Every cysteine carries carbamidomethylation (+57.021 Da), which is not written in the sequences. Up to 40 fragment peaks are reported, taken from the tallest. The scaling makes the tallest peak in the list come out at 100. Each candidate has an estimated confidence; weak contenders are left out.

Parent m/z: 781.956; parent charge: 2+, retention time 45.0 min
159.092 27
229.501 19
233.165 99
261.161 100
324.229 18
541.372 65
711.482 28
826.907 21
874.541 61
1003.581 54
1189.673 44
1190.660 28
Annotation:
- y5, 541.37
- y7 +GL, 711.48
- y8 +Y, 874.54
- y9 +E, 1003.58
- y10 +W, 1189.67
- b2 +IF, 261.16
- a2, 233.17
- imm. W, 159.09
First choice: IFIWEYGLPVVVK (0.99)
Molecular formula: C80H119N15O17
Calculated mass: 1561.8908 Da
Bonds covered: 6 of 12
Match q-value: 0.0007
Measured neutral mass: 1561.897 Da

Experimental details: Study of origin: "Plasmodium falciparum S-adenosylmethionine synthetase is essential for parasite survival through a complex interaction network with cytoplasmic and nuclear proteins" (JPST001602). The study characterises S-adenosylmethionine synthetase (PfSAMS) of Plasmodium falciparum with a conditional knockdown and proximity-dependent biotin identification (BioID). Parasite lines expressing PfSAMS fused to GFP-BirA were biotin-labelled, and biotinylated proteins from schizonts or gametocytes were enriched on streptavidin and compared with controls to define the PfSAMS interaction network. The proteins were cleaved with trypsin. Fragmentation method: HCD.